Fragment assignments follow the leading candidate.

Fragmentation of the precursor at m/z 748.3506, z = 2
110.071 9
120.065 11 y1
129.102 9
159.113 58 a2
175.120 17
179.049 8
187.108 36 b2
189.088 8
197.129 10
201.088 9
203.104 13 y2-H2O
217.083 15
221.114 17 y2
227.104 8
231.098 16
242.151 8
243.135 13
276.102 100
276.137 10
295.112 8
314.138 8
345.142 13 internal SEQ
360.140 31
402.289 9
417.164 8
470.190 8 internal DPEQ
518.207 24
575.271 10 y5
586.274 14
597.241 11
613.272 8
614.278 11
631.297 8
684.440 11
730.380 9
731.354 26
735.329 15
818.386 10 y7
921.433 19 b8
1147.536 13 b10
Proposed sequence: SVSEQFKDPEQTT
Match probability: 99%
Mods: none; Explained intensity: 32%; Bonds covered: 6 of 12; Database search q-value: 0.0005; Source protein: ATPase GET3 (get3, Q6IQE5); Protein positions: 225-237; Species: Danio rerio; Neutral mass: 1494.687 Da; Peptide ends: one end was not made by the enzyme

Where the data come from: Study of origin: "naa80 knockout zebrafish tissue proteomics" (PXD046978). The sample was taken from Danio rerio. Experimental condition: material: gut; genotype: wild type. Protein cleavage by trypsin. The measurements used Orbitrap Exploris 480 as the mass spectrometer and HCD for fragmentation.